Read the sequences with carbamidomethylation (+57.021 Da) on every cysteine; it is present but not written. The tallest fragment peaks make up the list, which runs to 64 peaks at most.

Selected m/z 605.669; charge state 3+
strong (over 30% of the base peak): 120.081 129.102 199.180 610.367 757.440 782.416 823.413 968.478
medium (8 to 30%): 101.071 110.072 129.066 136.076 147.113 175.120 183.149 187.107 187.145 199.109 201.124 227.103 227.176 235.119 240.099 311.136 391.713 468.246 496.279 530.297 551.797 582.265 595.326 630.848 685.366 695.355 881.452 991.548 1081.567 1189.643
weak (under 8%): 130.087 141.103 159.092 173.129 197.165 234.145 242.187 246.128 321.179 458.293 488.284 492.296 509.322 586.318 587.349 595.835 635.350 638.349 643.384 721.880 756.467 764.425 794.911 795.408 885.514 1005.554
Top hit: LLEQAAPTPHFPPLQR (prob. 0.90)
Modified residues: none | Share of listed intensity explained: 37% | Bonds covered: 7 of 15 | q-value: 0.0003
Peak annotations: [(101.071, "immonium Q"), (110.072, "immonium H"), (120.081, "immonium F"), (175.120, "y1"), (199.180, "a2"), (227.176, "b2"), (496.279, "y8^2+"), (586.318, "y10-H2O^2+"), (595.326, "y10^2+"), (610.367, "y5"), (630.848, "y11^2+"), (721.880, "y13-NH3^2+"), (757.440, "y6"), (794.911, "y14^2+"), (795.408, "y14^2+ isotope"), (991.548, "y8"), (1189.643, "y10")]

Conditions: Protease for the digest: trypsin. These spectra were measured on Q Exactive.